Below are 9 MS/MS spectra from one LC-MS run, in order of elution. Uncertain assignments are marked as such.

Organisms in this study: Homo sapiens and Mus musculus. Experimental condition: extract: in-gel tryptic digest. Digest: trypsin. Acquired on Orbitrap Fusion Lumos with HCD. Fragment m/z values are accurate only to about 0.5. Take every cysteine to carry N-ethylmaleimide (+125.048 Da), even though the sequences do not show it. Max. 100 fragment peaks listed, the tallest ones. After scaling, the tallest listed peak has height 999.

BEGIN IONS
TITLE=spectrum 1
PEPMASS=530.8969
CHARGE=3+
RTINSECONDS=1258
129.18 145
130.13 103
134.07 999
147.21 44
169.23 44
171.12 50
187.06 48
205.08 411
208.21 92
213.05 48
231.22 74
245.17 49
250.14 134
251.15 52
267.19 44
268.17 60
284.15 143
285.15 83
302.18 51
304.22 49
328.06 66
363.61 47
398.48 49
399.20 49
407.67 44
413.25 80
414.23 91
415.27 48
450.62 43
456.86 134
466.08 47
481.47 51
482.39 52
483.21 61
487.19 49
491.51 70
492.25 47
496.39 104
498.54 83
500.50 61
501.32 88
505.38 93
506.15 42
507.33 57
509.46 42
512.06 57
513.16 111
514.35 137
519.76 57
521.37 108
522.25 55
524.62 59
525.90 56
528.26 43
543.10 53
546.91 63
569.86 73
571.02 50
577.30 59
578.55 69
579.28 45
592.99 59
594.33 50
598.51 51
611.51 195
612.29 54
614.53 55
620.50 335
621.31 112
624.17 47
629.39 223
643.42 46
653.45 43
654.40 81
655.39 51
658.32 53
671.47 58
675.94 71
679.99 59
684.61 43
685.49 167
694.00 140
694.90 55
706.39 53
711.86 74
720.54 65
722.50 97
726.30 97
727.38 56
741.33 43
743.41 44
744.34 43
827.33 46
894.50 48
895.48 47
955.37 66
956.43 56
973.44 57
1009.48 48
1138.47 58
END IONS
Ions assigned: y1 at 134.07 | y2 at 205.08 | b3 at 414.23 | b4 at 501.32 | b5 at 629.39 | b8^2 at 456.86 | b9^2 at 514.35 | b12^2 at 694.00 | y2-H2O at 187.06 | b2-H2O at 267.19 | b2-NH3 at 268.17 | b4-H2O at 483.21 | b6-H2O at 726.30 | b8-H2O at 894.50 | b9-H2O at 1009.48 | b9-H2O^2 at 505.38 | b11-H2O^2 at 620.50 | a1 at 129.18
Candidate: (ac)-NKESKDPADETEAD
How sure: probable
Mods: acetylation on the N-terminus
Chemical formula: C63H99N17O31
Observed mass: 1589.669 Da
Order not shown by the fragments: N1-E3, D6-A8, E10-E12

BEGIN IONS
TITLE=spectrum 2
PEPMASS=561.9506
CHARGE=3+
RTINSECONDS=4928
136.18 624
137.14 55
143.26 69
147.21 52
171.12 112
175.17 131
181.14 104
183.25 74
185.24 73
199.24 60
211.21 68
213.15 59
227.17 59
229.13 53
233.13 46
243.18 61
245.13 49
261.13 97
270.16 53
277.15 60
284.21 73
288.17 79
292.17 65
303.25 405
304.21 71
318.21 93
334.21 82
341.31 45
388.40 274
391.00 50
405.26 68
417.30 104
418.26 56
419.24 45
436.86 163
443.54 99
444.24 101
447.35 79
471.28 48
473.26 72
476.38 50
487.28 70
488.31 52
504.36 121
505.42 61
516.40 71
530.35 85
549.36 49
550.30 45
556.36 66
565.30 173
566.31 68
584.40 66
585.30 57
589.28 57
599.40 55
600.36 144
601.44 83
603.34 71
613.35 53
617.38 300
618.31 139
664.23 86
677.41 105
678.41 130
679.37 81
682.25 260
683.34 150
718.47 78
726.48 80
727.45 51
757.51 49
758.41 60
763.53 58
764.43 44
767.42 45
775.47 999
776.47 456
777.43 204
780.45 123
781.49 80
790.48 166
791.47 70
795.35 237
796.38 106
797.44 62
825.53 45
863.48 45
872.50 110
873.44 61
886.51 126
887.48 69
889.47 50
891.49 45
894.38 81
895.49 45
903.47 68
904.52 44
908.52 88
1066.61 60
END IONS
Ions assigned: y1 at 147.21 | y2 at 261.13 | y3 at 318.21 | y4 at 417.30 | y5 at 530.35 | y6 at 677.41 | y7 at 790.48 | y8 at 889.47 | b6 at 682.25 | b7 at 795.35 | b8 at 894.38 | b9^2 at 504.36 | y2-H2O at 243.18 | y8-NH3 at 872.50 | b2-H2O at 277.15 | b6-H2O at 664.23 | b6 13C at 683.34 | y7 13C at 791.47 | b7 13C at 796.38 | y8-NH3 13C at 873.44 | b8 13C at 895.49
Candidate: (ac)-DHADSNIVIM(ox)LVGNK
How sure: probable
Mods: acetylation on the N-terminus and oxidation on M10
Chemical formula: C71H118N20O25S
Observed mass: 1682.830 Da
Order not shown by the fragments: D1-N6

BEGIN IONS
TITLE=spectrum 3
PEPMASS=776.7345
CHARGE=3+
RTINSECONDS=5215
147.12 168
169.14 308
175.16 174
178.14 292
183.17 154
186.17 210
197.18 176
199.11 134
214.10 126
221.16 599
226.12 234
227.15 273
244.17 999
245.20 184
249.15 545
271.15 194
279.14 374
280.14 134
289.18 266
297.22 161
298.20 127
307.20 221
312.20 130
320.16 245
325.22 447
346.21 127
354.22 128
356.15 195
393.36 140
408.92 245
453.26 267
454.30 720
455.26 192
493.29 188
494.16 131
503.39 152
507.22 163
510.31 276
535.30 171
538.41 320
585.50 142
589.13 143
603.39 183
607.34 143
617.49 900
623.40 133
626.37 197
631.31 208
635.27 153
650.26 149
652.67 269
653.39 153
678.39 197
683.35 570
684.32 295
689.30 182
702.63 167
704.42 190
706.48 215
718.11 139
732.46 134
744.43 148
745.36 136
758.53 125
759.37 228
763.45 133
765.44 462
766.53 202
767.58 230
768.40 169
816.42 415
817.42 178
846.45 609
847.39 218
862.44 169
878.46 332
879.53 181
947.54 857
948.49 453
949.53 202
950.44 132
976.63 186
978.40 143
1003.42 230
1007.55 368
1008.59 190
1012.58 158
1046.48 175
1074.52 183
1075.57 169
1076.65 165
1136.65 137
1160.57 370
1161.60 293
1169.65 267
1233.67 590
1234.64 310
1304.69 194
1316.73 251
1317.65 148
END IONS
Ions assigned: y1 at 147.12 | y2 at 244.17 | y4 at 454.30 | y6 at 626.37 | y7 at 683.35 | y8 at 846.45 | y9 at 947.54 | y10 at 1046.48 | y11 at 1160.57 | y13 at 1316.73 | b2 at 307.20 | b5 at 631.31 | b6 at 759.37 | b7 at 816.42 | b9 at 1012.58 | y2-H2O at 226.12 | y2-NH3 at 227.15 | a1 at 178.14 | a2 at 279.14 | y4 13C at 455.26 | y7 13C at 684.32 | b7 13C at 817.42 | y8 13C at 847.39 | y9 13C at 948.49 | y11 13C at 1161.60 | y13 13C at 1317.65
Candidate: (ac)-YTPVQQGPVGVNVTYGGDPIPK
How sure: likely
Observed mass: 2327.182 Da

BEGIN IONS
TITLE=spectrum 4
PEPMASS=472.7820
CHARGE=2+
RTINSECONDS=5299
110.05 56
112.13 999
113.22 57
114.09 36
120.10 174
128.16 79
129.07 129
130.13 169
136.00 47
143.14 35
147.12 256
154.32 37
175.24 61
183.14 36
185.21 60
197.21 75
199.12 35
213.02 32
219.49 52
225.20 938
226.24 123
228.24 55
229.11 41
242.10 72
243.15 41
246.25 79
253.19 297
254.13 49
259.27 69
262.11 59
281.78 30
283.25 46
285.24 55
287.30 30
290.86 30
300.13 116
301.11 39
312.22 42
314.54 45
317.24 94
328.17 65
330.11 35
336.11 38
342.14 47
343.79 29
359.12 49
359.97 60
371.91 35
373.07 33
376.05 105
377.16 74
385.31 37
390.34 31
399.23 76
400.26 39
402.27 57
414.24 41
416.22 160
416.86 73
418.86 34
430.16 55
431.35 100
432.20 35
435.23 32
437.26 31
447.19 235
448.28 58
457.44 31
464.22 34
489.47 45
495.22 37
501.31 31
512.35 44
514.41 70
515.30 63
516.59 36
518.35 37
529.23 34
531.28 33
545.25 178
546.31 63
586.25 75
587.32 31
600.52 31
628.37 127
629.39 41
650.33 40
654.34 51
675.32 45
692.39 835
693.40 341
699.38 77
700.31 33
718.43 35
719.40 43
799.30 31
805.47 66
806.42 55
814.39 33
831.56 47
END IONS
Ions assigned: y1 at 147.12 | y2 at 246.25 | y3 at 317.24 | y4 at 431.35 | y5 at 545.25 | y6 at 692.39 | y7 at 805.47 | b2 at 253.19 | b4 at 514.41 | b5 at 628.37 | b6 at 699.38 | y1-H2O at 129.07 | y1-NH3 at 130.13 | y2-H2O at 228.24 | y3-NH3 at 300.13 | y4-NH3 at 414.24 | y6-NH3 at 675.32 | a1 at 112.13 | a2 at 225.20 | immonium F at 120.10 | y4 13C at 432.20 | y5 13C at 546.31 | b5 13C at 629.39 | y6 13C at 693.40 | b6 13C at 700.31
Candidate: (+26)-ILFNNAVK
How sure: likely
Observed mass: 943.549 Da

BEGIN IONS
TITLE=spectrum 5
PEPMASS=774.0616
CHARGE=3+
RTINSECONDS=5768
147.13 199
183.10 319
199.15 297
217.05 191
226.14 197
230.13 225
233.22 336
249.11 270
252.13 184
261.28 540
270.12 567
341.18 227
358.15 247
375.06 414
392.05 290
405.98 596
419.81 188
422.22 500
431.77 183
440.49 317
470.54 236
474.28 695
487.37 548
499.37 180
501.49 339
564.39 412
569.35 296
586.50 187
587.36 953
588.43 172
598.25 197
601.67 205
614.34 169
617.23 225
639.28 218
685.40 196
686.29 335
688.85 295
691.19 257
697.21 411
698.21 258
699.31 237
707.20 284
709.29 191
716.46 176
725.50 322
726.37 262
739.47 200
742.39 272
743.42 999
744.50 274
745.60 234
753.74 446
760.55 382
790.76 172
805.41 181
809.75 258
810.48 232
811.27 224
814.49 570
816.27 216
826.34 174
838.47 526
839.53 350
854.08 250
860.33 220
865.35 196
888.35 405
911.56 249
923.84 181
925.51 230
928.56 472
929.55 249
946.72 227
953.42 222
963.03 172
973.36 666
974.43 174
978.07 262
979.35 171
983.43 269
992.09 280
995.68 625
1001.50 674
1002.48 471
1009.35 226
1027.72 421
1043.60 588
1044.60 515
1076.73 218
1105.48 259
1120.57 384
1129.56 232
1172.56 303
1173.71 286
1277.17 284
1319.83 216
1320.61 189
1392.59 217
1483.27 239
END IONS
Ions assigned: y1 at 147.13 | y2 at 261.28 | y3 at 375.06 | y4 at 474.28 | y5 at 587.36 | y6 at 686.29 | y7 at 743.42 | y8 at 814.49 | y9 at 928.56 | y10 at 1043.60 | y11 at 1172.56 | b3 at 422.22 | b7 at 838.47 | b7^2 at 419.81 | b8 at 1001.50 | b8^2 at 501.49 | b10^2 at 639.28 | b11 at 1392.59 | b11^2 at 697.21 | b12^2 at 753.74 | b16^2 at 923.84 | b17^2 at 973.36 | y3-NH3 at 358.15 | y5-H2O at 569.35 | a7 at 810.48 | y5 13C at 588.43 | y7 13C at 744.50 | b7 13C at 839.53 | y9 13C at 929.55 | b8 13C at 1002.48
Candidate: RKDGVFLYFEDNAGVIVNNK and a sodium ion in place of a proton (+21.982 Da), position not fixed by the fragments
How sure: probable
Protein match: Large ribosomal subunit protein uL14 (RPL23, P62829)
Residues: 90-109
Observed mass: 2319.163 Da

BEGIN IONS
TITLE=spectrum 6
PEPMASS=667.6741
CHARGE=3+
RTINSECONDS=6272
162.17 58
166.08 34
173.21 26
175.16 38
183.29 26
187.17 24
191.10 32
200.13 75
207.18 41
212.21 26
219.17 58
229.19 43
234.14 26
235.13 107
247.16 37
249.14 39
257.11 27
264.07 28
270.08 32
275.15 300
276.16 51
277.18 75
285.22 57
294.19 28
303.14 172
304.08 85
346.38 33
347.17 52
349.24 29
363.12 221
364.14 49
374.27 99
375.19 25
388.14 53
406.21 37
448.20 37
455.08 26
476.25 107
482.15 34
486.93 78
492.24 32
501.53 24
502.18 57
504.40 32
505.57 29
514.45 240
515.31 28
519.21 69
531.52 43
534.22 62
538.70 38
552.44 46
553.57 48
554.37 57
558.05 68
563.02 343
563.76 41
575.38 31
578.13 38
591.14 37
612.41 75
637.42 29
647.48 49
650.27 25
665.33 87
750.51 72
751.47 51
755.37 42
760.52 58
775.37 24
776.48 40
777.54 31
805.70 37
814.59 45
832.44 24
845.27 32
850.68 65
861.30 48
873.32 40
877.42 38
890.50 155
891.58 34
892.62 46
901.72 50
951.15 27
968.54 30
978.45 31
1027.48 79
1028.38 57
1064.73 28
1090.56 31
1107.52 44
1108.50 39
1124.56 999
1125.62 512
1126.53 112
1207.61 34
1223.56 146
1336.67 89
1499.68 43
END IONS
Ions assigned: y1 at 175.16 | y4 at 534.22 | y7 at 890.50 | y8 at 1027.48 | y8^2 at 514.45 | y9 at 1124.56 | y9^2 at 563.02 | y10 at 1223.56 | y10^2 at 612.41 | y11 at 1336.67 | y12 at 1499.68 | y13^2 at 814.59 | b2 at 303.14 | b3 at 374.27 | b4 at 502.18 | b5 at 665.33 | b7 at 877.42 | b10-H2O at 1207.61 | a2 at 275.15 | b3 13C at 375.19 | y7 13C at 891.58 | y8 13C at 1028.38 | y9 13C at 1125.62
Candidate: (ac)-IFAQYLVPHNLETEER
How sure: probable
Mods: acetylation on the N-terminus
Chemical formula: C91H137N23O28
Observed mass: 2000.000 Da
Order not shown by the fragments: I1-F2, N10-E12, T13-E15

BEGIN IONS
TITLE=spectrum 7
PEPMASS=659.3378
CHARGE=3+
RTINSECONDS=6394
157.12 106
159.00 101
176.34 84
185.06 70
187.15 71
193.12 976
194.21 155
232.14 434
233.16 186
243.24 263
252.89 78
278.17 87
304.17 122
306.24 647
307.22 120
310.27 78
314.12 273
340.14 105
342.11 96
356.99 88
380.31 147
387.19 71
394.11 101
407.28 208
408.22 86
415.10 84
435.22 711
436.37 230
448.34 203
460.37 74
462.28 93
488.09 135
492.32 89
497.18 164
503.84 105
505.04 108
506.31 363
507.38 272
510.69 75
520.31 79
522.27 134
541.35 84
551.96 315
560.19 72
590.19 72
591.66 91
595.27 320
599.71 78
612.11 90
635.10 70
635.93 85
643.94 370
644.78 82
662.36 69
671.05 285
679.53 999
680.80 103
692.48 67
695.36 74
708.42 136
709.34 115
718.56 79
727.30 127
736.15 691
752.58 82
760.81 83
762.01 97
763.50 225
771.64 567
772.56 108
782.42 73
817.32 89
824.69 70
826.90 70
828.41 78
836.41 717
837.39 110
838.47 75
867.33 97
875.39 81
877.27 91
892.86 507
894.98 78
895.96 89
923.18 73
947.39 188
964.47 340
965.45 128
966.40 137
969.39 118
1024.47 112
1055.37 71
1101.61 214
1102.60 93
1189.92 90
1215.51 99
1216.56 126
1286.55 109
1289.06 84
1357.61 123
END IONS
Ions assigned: no ion series assigned
Candidate: unknown
Observed mass: 1974.992 Da

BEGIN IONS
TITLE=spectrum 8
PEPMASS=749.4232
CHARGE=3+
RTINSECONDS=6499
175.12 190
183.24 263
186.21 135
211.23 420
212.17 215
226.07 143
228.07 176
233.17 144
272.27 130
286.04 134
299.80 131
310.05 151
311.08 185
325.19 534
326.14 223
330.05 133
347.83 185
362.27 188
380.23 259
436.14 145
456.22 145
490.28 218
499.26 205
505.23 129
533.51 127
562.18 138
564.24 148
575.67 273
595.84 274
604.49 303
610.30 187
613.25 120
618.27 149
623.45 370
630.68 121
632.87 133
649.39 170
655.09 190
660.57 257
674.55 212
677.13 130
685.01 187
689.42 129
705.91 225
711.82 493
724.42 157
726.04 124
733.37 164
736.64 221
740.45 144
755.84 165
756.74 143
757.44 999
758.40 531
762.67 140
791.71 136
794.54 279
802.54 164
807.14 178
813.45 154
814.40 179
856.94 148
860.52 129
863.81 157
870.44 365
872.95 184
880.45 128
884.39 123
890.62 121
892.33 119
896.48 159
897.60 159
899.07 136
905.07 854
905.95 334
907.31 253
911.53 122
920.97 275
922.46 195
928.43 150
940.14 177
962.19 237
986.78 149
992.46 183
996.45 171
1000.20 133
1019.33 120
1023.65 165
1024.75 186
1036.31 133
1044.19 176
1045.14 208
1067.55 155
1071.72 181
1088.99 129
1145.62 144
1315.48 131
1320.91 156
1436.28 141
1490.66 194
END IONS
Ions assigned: y7 at 660.57 | y8 at 757.44 | y9 at 870.44 | y12^2 at 604.49 | y13 at 1320.91 | y17^2 at 905.07 | y18^2 at 962.19 | y20^3 at 711.82 | b2 at 211.23 | b16^2 at 872.95 | b18^2 at 986.78 | y2-H2O at 186.21 | y8-NH3 at 740.45 | b11-H2O^2 at 623.45 | a2 at 183.24 | y8 13C at 758.40
Candidate: IPLNPYLN(deam)LHSLLPASNLAGK
How sure: likely
Observed mass: 2245.248 Da

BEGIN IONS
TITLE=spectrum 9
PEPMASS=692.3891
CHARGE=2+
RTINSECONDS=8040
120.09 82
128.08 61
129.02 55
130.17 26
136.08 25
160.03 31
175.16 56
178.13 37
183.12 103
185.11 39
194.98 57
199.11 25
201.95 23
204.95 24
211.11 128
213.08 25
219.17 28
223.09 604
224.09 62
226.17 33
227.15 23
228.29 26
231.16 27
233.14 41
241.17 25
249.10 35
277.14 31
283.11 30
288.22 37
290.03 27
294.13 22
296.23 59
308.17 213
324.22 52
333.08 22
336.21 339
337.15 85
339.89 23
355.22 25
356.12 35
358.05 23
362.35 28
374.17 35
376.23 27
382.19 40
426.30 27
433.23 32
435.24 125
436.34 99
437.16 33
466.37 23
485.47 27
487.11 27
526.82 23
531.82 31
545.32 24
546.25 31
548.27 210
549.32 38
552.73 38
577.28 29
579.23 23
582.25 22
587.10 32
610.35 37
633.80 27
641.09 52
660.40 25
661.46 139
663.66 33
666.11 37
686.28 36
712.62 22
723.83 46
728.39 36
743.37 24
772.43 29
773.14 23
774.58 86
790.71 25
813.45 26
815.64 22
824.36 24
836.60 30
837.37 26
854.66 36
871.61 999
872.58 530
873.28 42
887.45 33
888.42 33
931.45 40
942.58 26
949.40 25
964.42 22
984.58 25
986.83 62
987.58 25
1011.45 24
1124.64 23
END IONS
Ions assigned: y1 at 175.16 | y2 at 288.22 | y3 at 435.24 | y4 at 548.27 | y5 at 661.46 | y6 at 774.58 | y7 at 871.61 | b4 at 610.35 | b2-H2O at 382.19 | a4 at 582.25 | immonium F at 120.09 | y4 13C at 549.32 | y7 13C at 872.58
Candidate: (ac)-ECLPLIIFLR
How sure: probable
Mods: acetylation on the N-terminus
Chemical formula: C66H106N14O16S
Protein match: Small ribosomal subunit protein eS4, X isoform (RPS4X, P62701)
Residues: 40-49
Observed mass: 1382.764 Da
Order not shown by the fragments: E1-L3